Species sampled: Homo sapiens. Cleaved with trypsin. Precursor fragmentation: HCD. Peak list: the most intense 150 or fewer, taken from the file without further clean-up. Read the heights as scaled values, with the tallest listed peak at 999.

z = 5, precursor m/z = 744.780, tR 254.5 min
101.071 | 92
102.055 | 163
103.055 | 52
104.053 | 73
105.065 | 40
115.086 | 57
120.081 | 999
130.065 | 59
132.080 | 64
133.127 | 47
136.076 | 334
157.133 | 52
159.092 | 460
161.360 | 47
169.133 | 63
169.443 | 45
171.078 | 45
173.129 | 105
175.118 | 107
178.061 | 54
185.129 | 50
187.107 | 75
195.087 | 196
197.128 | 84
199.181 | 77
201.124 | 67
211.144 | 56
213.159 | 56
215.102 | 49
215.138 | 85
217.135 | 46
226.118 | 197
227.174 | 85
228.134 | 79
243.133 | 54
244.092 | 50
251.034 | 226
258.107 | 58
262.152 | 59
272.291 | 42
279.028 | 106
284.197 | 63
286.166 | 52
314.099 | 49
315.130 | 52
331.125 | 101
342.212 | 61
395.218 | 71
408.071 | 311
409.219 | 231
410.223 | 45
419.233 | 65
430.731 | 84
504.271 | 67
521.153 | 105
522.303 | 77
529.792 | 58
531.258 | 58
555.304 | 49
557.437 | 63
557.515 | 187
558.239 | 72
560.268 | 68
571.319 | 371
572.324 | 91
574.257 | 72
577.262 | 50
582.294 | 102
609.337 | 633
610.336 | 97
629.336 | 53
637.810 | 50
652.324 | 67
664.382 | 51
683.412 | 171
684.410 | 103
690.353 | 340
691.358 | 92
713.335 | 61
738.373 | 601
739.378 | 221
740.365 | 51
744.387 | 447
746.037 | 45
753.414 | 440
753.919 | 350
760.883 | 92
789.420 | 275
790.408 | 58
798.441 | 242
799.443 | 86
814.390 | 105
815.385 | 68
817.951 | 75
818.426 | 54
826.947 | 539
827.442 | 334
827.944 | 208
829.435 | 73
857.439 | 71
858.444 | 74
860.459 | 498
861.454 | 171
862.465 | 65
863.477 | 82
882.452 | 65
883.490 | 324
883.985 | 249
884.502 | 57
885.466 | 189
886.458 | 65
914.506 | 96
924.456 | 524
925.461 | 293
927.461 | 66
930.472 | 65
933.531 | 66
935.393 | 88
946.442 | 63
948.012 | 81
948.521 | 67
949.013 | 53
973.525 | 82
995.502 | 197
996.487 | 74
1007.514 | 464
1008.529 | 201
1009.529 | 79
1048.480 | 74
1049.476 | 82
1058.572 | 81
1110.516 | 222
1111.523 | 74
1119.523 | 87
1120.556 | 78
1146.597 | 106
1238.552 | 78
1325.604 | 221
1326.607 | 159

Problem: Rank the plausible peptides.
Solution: GHPLGDIVAFLTSTEPQYGQGILSQDAWESLFSR - fairly confident, 90%

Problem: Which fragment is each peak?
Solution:
F immonium: 120.081
y(5): 609.337
y(6): 738.373
y(7): 924.456
b(9): 860.459
b(10): 1007.514
W immonium: 159.092
b(7): 690.353
Y immonium: 136.076
y(7) isotope: 925.461
b(8): 789.420
y(3): 409.219
y(9): 1110.516
y(11): 1325.604
y(6) isotope: 739.378
y(8): 995.502
int. PQ: 226.118
b(2): 195.087
E immonium: 102.055
y(11) isotope: 1326.607
y(1): 175.118
int. LS-CO: 173.129
int. SQD: 331.125
y(5) isotope: 610.336
b(15)-H2O(2+): 760.883
b(7) isotope: 691.358
Q immonium: 101.071
int. IL: 227.174
int. LT: 215.138
int. LT-H2O: 197.128
b(9)(2+): 430.731
int. IL-CO: 199.181
y(4): 522.303
y(9) isotope: 1111.523
int. PQYGQ: 574.257
b(8)(2+): 395.218
b(10)(2+): 504.271
int. LS: 201.124
b(17)(2+): 882.452
int. IVA: 284.197
y(2): 262.152
int. PL: 211.144
int. IV: 213.159
b(16)(2+): 818.426
int. QDA: 315.130
int. QD: 244.092
b(6): 577.262
y(3) isotope: 410.223

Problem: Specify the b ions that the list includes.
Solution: b2, b6, b7, b8, b9, b10, b16 and b17.

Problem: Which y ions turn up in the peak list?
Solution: y1, y2, y3, y4, y5, y6, y7, y8, y9 and y11.

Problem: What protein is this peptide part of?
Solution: Fatty acid synthase (FASN, P49327), residues 1350 to 1383.

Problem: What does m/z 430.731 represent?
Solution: The ion b(9)(2+) gives the peak at m/z 430.731; it corresponds to the first 9 residues (GHPLGDIVA), charge 2+.